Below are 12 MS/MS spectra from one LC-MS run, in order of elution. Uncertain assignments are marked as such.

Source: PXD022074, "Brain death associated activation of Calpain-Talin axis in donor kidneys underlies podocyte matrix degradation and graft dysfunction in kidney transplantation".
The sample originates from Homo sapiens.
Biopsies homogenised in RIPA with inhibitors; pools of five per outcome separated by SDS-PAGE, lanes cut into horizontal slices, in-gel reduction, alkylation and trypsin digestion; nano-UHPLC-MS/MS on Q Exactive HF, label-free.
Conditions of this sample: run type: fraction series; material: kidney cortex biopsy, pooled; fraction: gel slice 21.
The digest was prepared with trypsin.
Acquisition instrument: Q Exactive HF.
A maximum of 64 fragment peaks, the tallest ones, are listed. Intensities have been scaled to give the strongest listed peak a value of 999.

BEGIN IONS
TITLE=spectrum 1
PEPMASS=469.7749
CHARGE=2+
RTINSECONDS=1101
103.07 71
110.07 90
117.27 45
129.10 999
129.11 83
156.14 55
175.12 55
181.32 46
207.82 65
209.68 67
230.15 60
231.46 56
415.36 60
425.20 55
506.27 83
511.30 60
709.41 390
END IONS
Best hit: KTATFKSR (90%)
Modified residues: none
Theoretical neutral mass: 937.5345 Da
Error: +0.8 ppm
Explained intensity: 25%
Cleavages seen: 2 of 7
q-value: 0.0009
Protein match: Protein capicua homolog (CIC, Q96RK0)
Protein's organism: Homo sapiens
Neutral mass: 937.535 Da
Explained peaks:
| m/z | ion |
|---|---|
| 129.11 | imm R |
| 175.12 | y1 |
| 230.15 | b2 |
| 709.41 | y6 |

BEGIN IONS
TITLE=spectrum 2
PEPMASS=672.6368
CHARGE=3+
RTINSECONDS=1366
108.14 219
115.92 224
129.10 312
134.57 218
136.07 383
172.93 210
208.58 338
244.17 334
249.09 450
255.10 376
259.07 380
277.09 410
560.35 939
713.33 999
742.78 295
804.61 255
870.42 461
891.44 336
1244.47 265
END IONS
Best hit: M(ox)ESNLYQDQSEDKREK (90%)
Modified residues: oxidation on M1
Theoretical neutral mass: 2014.8902 Da
Error: -0.8 ppm
Explained intensity: 63%
Cleavages seen: 4 of 15
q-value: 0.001
Protein match: Small integral membrane protein 24 (SMIM24, O75264)
Protein's organism: Homo sapiens
Neutral mass: 2014.889 Da
Explained peaks:
| m/z | ion |
|---|---|
| 129.10 | y1-H2O |
| 136.07 | imm Y |
| 249.09 | a2 |
| 259.07 | b2-H2O |
| 277.09 | b2 |
| 560.35 | y4 |
| 713.33 | y11++ |
| 870.42 | y14++ |
| 891.44 | y7 |

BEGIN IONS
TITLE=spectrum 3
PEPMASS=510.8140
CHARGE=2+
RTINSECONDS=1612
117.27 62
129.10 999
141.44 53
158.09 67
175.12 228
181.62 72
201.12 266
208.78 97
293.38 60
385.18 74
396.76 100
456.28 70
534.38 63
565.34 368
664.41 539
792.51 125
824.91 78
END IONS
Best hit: DLKVVYKR (99%)
Modified residues: none
Theoretical neutral mass: 1019.6128 Da
Error: +0.7 ppm
Explained intensity: 53%
Cleavages seen: 4 of 7
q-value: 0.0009
Protein match: AP-1 complex subunit sigma-1A (AP1S1, P61966)
Protein's organism: Homo sapiens
Neutral mass: 1019.613 Da
Explained peaks:
| m/z | ion |
|---|---|
| 158.09 | y1-NH3 |
| 175.12 | y1 |
| 201.12 | a2 |
| 396.76 | y6++ |
| 456.28 | b4 |
| 565.34 | y4 |
| 664.41 | y5 |
| 792.51 | y6 |

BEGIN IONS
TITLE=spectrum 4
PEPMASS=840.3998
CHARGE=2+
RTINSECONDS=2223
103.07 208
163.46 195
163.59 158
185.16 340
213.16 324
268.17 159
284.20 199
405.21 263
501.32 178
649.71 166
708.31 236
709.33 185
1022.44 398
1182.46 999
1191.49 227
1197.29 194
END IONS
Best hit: VLATLC(cam)GQESTDTER (90%)
Modified residues: carbamidomethylation on C6
Theoretical neutral mass: 1678.7832 Da
Error: +1.1 ppm
Explained intensity: 62%
Cleavages seen: 6 of 14
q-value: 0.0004
Protein match: Mannan-binding lectin serine protease 2 (MASP2, O00187)
Protein's organism: Homo sapiens
Neutral mass: 1678.785 Da
Explained peaks:
| m/z | ion |
|---|---|
| 185.16 | a2 |
| 213.16 | b2 |
| 284.20 | b3 |
| 405.21 | y3 |
| 708.31 | y6 |
| 1022.44 | y9 |
| 1182.46 | y10 |

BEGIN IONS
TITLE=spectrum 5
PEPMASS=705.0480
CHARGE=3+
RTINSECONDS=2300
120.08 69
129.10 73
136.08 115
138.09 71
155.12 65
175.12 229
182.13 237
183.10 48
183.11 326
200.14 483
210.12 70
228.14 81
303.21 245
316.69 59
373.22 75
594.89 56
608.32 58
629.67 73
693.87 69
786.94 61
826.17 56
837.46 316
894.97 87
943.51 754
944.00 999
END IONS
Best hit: QVPDTSVQETDRILVEKR (90%)
Modified residues: none
Theoretical neutral mass: 2112.1175 Da
Error: +2.2 ppm
Explained intensity: 70%
Cleavages seen: 6 of 17
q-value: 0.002
Protein match: ER membrane protein complex subunit 4 (EMC4, Q5J8M3)
Protein's organism: Homo sapiens
Neutral mass: 2112.122 Da
Explained peaks:
| m/z | ion |
|---|---|
| 175.12 | y1 |
| 200.14 | a2 |
| 210.12 | b2-H2O |
| 228.14 | b2 |
| 303.21 | y2 |
| 786.94 | y13++ |
| 837.46 | y14++ |
| 894.97 | y15++ |
| 943.51 | y16++ |
| 944.00 | y16++ iso1 |

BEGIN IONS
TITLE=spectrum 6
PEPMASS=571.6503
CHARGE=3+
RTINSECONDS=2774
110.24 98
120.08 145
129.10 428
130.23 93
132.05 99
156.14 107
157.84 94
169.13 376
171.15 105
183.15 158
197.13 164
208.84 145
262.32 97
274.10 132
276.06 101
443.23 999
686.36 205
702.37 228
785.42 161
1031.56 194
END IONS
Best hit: LPVSEGVFVVKDPNGR (90%)
Modified residues: none
Theoretical neutral mass: 1711.9257 Da
Error: +2.0 ppm
Explained intensity: 67%
Cleavages seen: 5 of 15
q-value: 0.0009
Protein match: Lysosomal alpha-mannosidase (MAN2B1, O00754)
Protein's organism: Homo sapiens
Neutral mass: 1711.929 Da
Explained peaks:
| m/z | ion |
|---|---|
| 120.08 | imm F |
| 169.13 | PV-CO internal |
| 183.15 | a2 |
| 197.13 | PV internal |
| 274.10 | SEG internal |
| 443.23 | y4 |
| 686.36 | y6 |
| 702.37 | y13++ |
| 785.42 | y7 |
| 1031.56 | y9 |

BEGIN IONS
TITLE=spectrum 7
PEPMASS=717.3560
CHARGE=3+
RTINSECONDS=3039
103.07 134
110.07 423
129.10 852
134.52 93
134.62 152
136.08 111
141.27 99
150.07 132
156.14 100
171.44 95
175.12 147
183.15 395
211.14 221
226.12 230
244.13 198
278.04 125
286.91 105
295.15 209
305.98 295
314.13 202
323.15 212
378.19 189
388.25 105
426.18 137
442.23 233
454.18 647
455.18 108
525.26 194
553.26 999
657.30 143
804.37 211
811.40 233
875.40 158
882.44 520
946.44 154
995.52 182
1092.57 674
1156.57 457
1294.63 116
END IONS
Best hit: GAGHMVPTDKPLAAFTM(ox)FSR (90%)
Modified residues: oxidation on M17
Theoretical neutral mass: 2149.0449 Da
Error: +0.6 ppm
Explained intensity: 58%
Cleavages seen: 9 of 19
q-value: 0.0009
Protein match: Lysosomal protective protein (CTSA, P10619)
Protein's organism: Homo sapiens
Neutral mass: 2149.046 Da
Explained peaks:
| m/z | ion |
|---|---|
| 110.07 | imm H |
| 175.12 | y1 |
| 295.15 | a4 |
| 314.13 | PTD internal |
| 323.15 | b4 |
| 442.23 | PTDK internal |
| 454.18 | b5 |
| 525.26 | a6 |
| 553.26 | b6 |
| 657.30 | y5 |
| 804.37 | y6 |
| 811.40 | y7-CH4SO |
| 875.40 | y7 |
| 882.44 | y8-CH4SO |
| 946.44 | y8 |
| 1092.57 | y10-CH4SO |
| 1156.57 | y10 |

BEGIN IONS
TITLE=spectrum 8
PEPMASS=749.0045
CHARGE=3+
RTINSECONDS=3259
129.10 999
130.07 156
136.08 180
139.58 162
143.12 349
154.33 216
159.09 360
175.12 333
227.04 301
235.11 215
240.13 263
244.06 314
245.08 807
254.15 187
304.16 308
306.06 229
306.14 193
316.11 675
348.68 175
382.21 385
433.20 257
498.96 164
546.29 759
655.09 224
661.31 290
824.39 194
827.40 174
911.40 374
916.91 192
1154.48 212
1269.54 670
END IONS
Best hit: EDAVSFAEKNGWSYDIEER (99%)
Modified residues: none
Theoretical neutral mass: 2243.9971 Da
Error: -2.4 ppm
Explained intensity: 48%
Cleavages seen: 9 of 18
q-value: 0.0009
Protein match: NADH dehydrogenase [ubiquinone] iron-sulfur protein 4, mitochondrial (NDUFS4, O43181)
Protein's organism: Homo sapiens
Neutral mass: 2243.992 Da
Explained peaks:
| m/z | ion |
|---|---|
| 136.08 | imm Y |
| 159.09 | imm W |
| 175.12 | y1 |
| 235.11 | SF internal |
| 245.08 | b2 |
| 304.16 | y2 |
| 306.14 | SFA internal |
| 316.11 | b3 |
| 433.20 | y3 |
| 546.29 | y4 |
| 661.31 | y5 |
| 824.39 | y6 |
| 911.40 | y7 |

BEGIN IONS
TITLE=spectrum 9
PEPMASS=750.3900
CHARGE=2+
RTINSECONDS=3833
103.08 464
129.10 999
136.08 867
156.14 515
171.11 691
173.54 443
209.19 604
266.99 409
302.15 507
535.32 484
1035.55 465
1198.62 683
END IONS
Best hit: LGMYREAEKQFK (90%)
Modified residues: none
Theoretical neutral mass: 1498.7602 Da
Error: +3.5 ppm
Explained intensity: 59%
Cleavages seen: 3 of 11
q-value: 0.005
Protein match: Tetratricopeptide repeat protein 8 (TTC8, Q8TAM2)
Protein's organism: Homo sapiens
Neutral mass: 1498.765 Da
Explained peaks:
| m/z | ion |
|---|---|
| 129.10 | y1-H2O |
| 136.08 | imm Y |
| 171.11 | b2 |
| 302.15 | b3 |
| 1035.55 | y8 |
| 1198.62 | y9 |

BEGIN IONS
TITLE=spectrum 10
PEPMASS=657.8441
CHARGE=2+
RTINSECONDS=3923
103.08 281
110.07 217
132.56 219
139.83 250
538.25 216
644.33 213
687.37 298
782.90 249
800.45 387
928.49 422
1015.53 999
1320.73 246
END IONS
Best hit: DALSQLMNGPIR (90%)
Modified residues: none
Theoretical neutral mass: 1313.6762 Da
Error: -1.9 ppm
Explained intensity: 53%
Cleavages seen: 4 of 11
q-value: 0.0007
Protein match: Retinoid-inducible serine carboxypeptidase (SCPEP1, Q9HB40)
Protein's organism: Homo sapiens
Neutral mass: 1313.674 Da
Explained peaks:
| m/z | ion |
|---|---|
| 687.37 | y6 |
| 800.45 | y7 |
| 928.49 | y8 |
| 1015.53 | y9 |

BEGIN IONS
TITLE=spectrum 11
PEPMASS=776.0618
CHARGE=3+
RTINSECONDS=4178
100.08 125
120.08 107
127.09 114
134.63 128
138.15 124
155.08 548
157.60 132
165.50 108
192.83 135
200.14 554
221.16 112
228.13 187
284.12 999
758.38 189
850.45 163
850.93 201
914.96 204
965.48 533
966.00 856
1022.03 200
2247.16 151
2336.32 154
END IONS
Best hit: GPELC(cam)LEELDAAIPGSRAVGGSK (60%)
Neutral mass: 2325.164 Da
Explained peaks:
| m/z | ion |
|---|---|
| 127.09 | a2 |
| 155.08 | b2 |
| 228.13 | AVG internal |
| 284.12 | b3 |
| 965.48 | y19++ |
| 1022.03 | y20++ |

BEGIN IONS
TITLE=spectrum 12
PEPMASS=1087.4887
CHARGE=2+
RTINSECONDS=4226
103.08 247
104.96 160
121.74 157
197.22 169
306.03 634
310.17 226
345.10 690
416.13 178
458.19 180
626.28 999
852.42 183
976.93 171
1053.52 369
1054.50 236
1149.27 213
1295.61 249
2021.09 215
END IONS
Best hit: DDNIC(cam)NFLEGGSLIGGSDYK (90%)
Modified residues: carbamidomethylation on C5
Theoretical neutral mass: 2172.9634 Da
Error: -0.2 ppm
Explained intensity: 47%
Cleavages seen: 5 of 19
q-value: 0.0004
Neutral mass: 2172.963 Da
Explained peaks:
| m/z | ion |
|---|---|
| 310.17 | y2 |
| 345.10 | b3 |
| 458.19 | b4 |
| 626.28 | y6 |
| 1053.52 | y11 |